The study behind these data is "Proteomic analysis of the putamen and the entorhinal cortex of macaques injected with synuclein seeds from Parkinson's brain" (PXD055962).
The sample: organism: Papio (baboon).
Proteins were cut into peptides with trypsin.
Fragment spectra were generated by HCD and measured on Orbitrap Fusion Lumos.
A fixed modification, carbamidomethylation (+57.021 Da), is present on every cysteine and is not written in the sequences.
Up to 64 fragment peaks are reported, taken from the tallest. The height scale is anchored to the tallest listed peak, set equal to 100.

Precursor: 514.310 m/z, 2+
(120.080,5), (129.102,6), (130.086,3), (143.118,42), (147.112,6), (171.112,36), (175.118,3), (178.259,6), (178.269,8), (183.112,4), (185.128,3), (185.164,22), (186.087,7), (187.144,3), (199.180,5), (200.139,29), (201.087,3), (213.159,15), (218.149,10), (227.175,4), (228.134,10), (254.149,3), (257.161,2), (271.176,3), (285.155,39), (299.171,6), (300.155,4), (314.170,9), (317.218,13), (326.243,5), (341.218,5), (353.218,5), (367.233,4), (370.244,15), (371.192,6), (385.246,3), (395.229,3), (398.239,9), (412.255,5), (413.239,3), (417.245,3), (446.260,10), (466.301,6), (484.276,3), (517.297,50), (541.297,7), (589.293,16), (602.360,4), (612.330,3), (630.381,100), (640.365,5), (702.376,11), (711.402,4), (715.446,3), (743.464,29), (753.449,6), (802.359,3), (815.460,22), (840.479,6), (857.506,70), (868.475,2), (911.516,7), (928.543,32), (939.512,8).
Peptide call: VANIIAEVAK
P(correct): 99%
Alternatives: none close
Theoretical neutral mass: 1026.6073 Da
Share of listed intensity explained: 75%
Bond coverage: 9 of 9
Order taken from the database: none
Interpreted peaks:
* 129.102 = y1-H2O
* 130.086 = y1-NH3
* 143.118 = a2
* 147.112 = y1
* 171.112 = b2
* 185.128 = int IA
* 186.087 = int AN
* 199.180 = int II-CO
* 200.139 = y2-H2O
* 201.087 = int AE
* 218.149 = y2
* 227.175 = int II
* 228.134 = int NI
* 257.161 = a3
* 285.155 = b3
* 299.171 = int ANI
* 300.155 = int AEV
* 314.170 = int IAE
* 317.218 = y3
* 341.218 = int NII
* 370.244 = a4
* 371.192 = int AEVA
* 398.239 = b4
* 412.255 = int ANII
* 413.239 = int IAEV
* 446.260 = y4
* 517.297 = y5
* 630.381 = y6
* 711.402 = b7
* 743.464 = y7
* 840.479 = y8-NH3
* 857.506 = y8
* 911.516 = y9-NH3
* 928.543 = y9